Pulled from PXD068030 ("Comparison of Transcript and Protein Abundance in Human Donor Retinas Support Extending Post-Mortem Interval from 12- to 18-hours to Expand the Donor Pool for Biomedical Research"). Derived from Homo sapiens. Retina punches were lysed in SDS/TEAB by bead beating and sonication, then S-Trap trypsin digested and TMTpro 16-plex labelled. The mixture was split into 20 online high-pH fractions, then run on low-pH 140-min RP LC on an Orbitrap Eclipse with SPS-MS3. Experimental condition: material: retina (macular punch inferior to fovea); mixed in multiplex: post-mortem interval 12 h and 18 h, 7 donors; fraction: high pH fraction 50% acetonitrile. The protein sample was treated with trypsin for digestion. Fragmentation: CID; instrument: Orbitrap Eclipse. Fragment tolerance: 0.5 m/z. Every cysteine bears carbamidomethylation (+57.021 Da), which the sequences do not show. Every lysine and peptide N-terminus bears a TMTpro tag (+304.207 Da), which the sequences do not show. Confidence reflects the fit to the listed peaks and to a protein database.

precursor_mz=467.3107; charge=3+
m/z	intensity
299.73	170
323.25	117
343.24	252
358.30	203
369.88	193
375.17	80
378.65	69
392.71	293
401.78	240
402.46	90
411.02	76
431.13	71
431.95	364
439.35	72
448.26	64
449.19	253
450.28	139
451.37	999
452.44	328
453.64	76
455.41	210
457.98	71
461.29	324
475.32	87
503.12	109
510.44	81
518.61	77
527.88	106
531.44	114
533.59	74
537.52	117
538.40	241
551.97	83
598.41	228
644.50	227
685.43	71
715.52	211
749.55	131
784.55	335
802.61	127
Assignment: LLLASFK [75%]; alternatively VVLVSFK [5%]
Another sequence also explains some of the peaks.
Peak assignments under the best match:
299.73	170	y(2)^2
323.25	117	?
343.24	252	y(3)^2
358.30	203	b(4)^2
369.88	193	y(4)-H2O^2
375.17	80	?
378.65	69	y(4)^2
392.71	293	?
401.78	240	b(5)^2
402.46	90	?
411.02	76	?
431.13	71	?
431.95	364	?
439.35	72	?
448.26	64	?
449.19	253	?
450.28	139	?
451.37	999	y(1)
452.44	328	y(1) M+1
453.64	76	?
455.41	210	?
457.98	71	?
461.29	324	precursor-H2O^3
475.32	87	b(6)^2
503.12	109	?
510.44	81	?
518.61	77	?
527.88	106	?
531.44	114	b(2)
533.59	74	?
537.52	117	?
538.40	241	?
551.97	83	?
598.41	228	y(2)
644.50	227	b(3)
685.43	71	y(3)
715.52	211	b(4)
749.55	131	?
784.55	335	b(5)-H2O
802.61	127	b(5)